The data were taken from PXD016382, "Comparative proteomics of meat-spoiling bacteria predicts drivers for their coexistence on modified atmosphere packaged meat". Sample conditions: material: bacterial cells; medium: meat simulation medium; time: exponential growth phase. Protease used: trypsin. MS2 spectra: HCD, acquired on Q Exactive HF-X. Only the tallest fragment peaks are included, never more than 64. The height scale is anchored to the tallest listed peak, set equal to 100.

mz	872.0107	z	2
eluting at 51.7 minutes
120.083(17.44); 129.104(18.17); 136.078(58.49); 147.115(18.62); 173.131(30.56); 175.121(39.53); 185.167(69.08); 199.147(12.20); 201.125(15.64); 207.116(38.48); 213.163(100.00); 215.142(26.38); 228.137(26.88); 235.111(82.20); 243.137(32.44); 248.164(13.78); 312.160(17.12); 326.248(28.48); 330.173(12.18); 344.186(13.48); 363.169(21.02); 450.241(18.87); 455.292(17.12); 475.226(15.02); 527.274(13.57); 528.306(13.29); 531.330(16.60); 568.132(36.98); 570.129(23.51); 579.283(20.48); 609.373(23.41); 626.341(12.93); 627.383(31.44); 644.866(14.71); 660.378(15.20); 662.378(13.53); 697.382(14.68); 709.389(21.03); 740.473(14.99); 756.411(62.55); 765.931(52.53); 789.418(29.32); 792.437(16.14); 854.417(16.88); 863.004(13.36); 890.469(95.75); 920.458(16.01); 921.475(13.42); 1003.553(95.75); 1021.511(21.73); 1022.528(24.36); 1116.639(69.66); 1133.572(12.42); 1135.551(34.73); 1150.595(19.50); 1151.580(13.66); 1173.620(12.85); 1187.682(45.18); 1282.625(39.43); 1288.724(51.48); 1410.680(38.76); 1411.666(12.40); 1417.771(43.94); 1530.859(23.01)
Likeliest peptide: VIIETALLTEEEKVR [99%]
Modifications: none
Calculated mass: 1741.9826 Da
Mass error: +13.9 ppm
Explained intensity: 51%
Bonds covered: 11 of 14
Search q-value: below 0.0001
Taxon: Carnobacterium divergens
Precursor neutral mass: 1742.007 Da
Residues whose order the peaks leave open: V1-I2, E12-V14
Annotated peaks:
y1	175.121
a2	185.167
b2	213.163
LT internal	215.142
IE internal	243.137
b3	326.248
IET internal	344.186
b4	455.292
y4	531.330
b6-H2O	609.373
b6	627.383
y11++	644.866
y5	660.378
y12++	709.389
y13++	765.931
y6	789.418
prec-H2O++	863.004
y7	890.469
y8	1003.553
y9	1116.639
y10	1187.682
y11	1288.724
y12	1417.771
y13	1530.859